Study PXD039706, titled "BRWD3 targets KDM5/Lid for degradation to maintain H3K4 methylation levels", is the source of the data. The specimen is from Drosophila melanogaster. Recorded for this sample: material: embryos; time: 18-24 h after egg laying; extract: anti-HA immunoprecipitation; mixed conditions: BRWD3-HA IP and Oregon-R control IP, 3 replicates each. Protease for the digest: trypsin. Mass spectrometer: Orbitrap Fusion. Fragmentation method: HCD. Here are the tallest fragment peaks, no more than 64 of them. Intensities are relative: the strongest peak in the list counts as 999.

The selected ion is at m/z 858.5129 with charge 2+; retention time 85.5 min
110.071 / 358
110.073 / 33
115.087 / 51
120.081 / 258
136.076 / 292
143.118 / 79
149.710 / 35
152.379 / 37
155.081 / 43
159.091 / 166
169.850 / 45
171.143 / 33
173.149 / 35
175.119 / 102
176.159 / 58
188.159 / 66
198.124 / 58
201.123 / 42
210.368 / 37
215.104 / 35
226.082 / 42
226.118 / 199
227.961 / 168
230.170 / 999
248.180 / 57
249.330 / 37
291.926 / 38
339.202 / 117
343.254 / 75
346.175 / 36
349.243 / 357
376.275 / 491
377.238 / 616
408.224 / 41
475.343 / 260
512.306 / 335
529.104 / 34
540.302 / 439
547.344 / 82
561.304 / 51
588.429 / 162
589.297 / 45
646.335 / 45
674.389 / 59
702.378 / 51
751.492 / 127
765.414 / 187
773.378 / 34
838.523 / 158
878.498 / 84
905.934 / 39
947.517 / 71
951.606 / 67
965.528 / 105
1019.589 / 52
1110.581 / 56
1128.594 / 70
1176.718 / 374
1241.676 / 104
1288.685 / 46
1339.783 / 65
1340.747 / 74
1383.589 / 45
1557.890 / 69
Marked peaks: {"imm F": 120.081, "imm Y": 136.076, "PQ-CO internal": 198.124, "LS internal": 201.123, "PQ internal": 226.118, "intact tag": 230.170, "PQL internal": 339.202, "a(1)": 349.243, "y(1)": 376.275, "b(1)": 377.238, "y(2)": 475.343, "a(2)": 512.306, "b(2)": 540.302, "y(3)": 588.429, "PQLSY internal": 589.297, "PQLSYL internal": 702.378, "y(4)": 751.492, "b(4)": 765.414, "y(5)": 838.523, "b(5)": 878.498, "b(6)-H2O": 947.517, "y(6)": 951.606, "b(6)": 965.528, "b(7)-H2O": 1110.581, "b(7)": 1128.594, "y(8)": 1176.718, "b(8)": 1241.676, "y(9)": 1339.783, "b(9)": 1340.747}
Proposed peptides:
1. [TMT6plex]-FYPQLSYLVK[TMT6plex] (prob. 0.99)
PTMs: a TMT 6/10/11-plex tag on the N-terminus and a TMT 6/10/11-plex tag on K10
Elemental formula: C79[13C]8H132N14[15N]2O19
Calculated mass: 1715.0064 Da
Bond coverage: 8 of 9
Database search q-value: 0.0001
Precursor neutral mass: 1715.011 Da